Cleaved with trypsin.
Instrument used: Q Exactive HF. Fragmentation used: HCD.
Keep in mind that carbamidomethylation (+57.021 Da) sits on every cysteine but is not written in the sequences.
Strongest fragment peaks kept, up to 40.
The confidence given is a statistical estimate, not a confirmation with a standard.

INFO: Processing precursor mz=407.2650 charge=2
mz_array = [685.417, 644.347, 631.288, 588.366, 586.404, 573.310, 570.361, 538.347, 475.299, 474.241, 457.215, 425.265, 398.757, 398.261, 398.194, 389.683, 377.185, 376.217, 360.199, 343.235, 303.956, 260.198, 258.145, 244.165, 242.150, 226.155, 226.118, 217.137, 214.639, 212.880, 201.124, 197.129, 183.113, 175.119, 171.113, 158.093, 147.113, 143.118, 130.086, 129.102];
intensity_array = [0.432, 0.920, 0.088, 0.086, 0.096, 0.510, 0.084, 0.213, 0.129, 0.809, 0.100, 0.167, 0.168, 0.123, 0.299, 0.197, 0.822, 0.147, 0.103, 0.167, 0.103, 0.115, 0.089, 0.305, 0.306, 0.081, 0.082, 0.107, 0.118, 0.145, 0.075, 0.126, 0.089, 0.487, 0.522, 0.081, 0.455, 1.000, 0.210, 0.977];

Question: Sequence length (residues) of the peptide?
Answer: It has 7 residues.

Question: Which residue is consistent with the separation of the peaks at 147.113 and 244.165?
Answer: Delta = 97.052; match: proline (P) (residue mass 97.053).

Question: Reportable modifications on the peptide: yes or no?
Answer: No, nothing to report.

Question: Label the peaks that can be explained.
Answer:
147.113,y1 +K
244.165,y2 +P
685.417,y6
570.361,b5
129.102,y1-H2O
130.086,y1-NH3
226.155,y2-H2O
226.118,b2-NH3
398.261,precursor-H2O²⁺
398.757,precursor-NH3²⁺

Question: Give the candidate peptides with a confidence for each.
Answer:
1. KNTILPK 0.85
2. other 0.15

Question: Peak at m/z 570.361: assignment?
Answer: The ion b5 gives the peak at m/z 570.361; it corresponds to the first 5 residues (KNTIL), charge 1+.

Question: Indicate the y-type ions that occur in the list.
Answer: y1, y2 and y6.

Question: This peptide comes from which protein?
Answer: Small ribosomal subunit protein uS14m (MRPS14, O60783), residues 59 to 65.

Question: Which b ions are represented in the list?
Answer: b5.